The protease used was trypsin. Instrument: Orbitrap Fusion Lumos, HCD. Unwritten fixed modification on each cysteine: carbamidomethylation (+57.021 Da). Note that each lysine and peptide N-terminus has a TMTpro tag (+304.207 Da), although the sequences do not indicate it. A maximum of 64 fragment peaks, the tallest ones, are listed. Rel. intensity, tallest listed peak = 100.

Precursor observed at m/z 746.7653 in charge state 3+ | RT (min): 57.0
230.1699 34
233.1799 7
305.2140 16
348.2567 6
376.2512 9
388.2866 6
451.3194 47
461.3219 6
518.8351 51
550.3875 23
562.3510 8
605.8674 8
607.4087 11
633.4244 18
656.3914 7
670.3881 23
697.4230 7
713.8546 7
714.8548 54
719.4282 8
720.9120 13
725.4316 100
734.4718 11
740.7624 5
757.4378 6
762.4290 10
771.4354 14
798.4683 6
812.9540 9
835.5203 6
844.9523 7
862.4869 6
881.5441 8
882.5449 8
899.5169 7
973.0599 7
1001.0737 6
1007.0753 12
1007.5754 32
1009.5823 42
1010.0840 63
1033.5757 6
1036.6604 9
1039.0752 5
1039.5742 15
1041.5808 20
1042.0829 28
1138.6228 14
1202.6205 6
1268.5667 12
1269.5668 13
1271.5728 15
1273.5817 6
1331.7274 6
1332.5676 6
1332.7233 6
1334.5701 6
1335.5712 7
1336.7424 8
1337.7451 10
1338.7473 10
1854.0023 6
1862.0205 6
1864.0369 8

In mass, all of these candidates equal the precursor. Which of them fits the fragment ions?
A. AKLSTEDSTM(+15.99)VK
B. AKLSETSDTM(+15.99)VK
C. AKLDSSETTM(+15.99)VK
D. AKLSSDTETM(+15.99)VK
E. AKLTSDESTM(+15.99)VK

The answer is C.

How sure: 0.99
Interpreted peaks: {"451.3194": "y1", "550.3875": "y2", "697.4230": "y3", "798.4683": "y4", "899.5169": "y5", "1202.6205": "y8", "376.2512": "b1", "461.3219": "b3 2+", "1036.6604": "b4", "518.8351": "b4 2+", "562.3510": "b5 2+", "605.8674": "b6 2+", "670.3881": "b7 2+", "720.9120": "b8 2+", "771.4354": "b9 2+", "844.9523": "b10 2+", "633.4244": "y3-CH4SO", "734.4718": "y4-CH4SO", "835.5203": "y5-CH4SO", "1138.6228": "y8-CH4SO", "762.4290": "b9-H2O 2+", "348.2567": "a1", "725.4316": "parent-CH4SO 3+", "740.7624": "parent-H2O 3+", "305.2140": "whole tag"}